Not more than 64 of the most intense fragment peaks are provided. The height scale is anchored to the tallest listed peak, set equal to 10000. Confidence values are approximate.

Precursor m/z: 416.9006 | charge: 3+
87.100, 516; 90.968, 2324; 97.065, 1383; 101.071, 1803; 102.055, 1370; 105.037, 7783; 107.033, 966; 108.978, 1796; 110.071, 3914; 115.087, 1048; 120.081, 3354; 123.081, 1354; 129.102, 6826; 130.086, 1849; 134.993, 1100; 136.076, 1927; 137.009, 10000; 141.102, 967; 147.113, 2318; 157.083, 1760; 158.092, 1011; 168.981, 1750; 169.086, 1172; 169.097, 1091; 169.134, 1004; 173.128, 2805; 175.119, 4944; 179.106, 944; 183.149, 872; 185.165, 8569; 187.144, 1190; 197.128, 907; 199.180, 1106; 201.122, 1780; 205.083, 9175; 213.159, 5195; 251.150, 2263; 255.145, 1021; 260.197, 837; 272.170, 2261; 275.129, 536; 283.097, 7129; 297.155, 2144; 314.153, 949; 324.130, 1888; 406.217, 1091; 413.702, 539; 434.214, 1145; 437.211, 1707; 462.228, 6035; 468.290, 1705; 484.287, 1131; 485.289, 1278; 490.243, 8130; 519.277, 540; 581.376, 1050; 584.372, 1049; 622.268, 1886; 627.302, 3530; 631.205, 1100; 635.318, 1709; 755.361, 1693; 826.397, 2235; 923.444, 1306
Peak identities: 175.12 [y1 +R] | 490.24 [y4 +PMS] | 627.30 [y5 +H] | 314.15 [y5^2] | 755.36 [y6 +Q] | 826.40 [y7 +A] | 413.70 [y7^2] | 923.44 [y8 +P] | 462.23 [y8^2] | 213.16 [b2 +VL] | 158.09 [y1-NH3] | 185.17 [a2] | 297.16 [int(PAQ)] | 434.21 [int(PAQH)] | 101.07 [imm. Q] | 110.07 [imm. H]
Best match: VLLPAQHPMSR (almost certain, 99%)
Formula: C55H93N17O14S
Precursor mass error: -0.7 ppm
Intensity explained: 34%
Cleavages seen: 7 of 10
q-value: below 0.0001
Measured neutral mass: 1247.680 Da
Order taken from the database: V1-L2, P8-S10

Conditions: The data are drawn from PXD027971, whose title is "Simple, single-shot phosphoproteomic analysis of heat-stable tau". The study's record names Macaca mulatta and Rattus norvegicus. Recorded for this sample: material: dorsolateral prefrontal cortex; time: 25.3 years of age; age group: aged; extract: heat-stable fraction, total lysate (unenriched). The proteins were cleaved with trypsin. MS/MS acquired on Q Exactive.